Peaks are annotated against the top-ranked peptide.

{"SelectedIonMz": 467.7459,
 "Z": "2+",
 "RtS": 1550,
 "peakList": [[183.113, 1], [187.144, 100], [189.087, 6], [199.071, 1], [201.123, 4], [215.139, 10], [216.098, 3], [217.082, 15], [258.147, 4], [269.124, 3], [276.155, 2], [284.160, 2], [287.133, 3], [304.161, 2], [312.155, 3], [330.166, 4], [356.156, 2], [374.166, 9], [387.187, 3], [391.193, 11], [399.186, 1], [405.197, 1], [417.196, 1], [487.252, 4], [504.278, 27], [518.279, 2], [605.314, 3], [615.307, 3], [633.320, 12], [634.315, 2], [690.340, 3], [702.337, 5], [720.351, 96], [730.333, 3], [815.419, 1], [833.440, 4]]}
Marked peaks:
- 304.161: y_2
- 391.193: y_3
- 504.278: y_4
- 633.320: y_5
- 720.351: y_6
- 833.440: y_7
- 215.139: b_2
- 287.133: y_2-NH3
- 374.166: y_3-NH3
- 487.252: y_4-NH3
- 615.307: y_5-H2O
- 702.337: y_6-H2O
- 815.419: y_7-H2O
- 284.160: b_3-H2O
- 187.144: a_2
- 183.113: int LS-H2O
- 189.087: int SE-CO
- 199.071: int SE-H2O
- 201.123: int LS
- 217.082: int SE
- 312.155: int LSE-H2O
- 330.166: int LSE
- 417.196: int SELS
Peptide candidates:
1) TLSELSER - confident
Modifications: none
Calculated mass: 933.4767 Da
Backbone bonds with an ion: 6 of 7
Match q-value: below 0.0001
Organism: Leishmania mexicana
Neutral mass: 933.477 Da

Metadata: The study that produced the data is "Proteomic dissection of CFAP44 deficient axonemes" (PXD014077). Source species: Leishmania mexicana MHOM/GT/2001/U1103. Recorded for this sample: strain: MHOM/GT/2001/U1103 Cas9 T7; material: flagellar skeletons (axonemes) of promastigotes; genotype: parental (Cas9 T7); extract: detergent- and salt-insoluble flagellar skeleton fraction. Proteolytic enzyme: trypsin. Peptides were fragmented with HCD and the spectra were recorded on Q Exactive.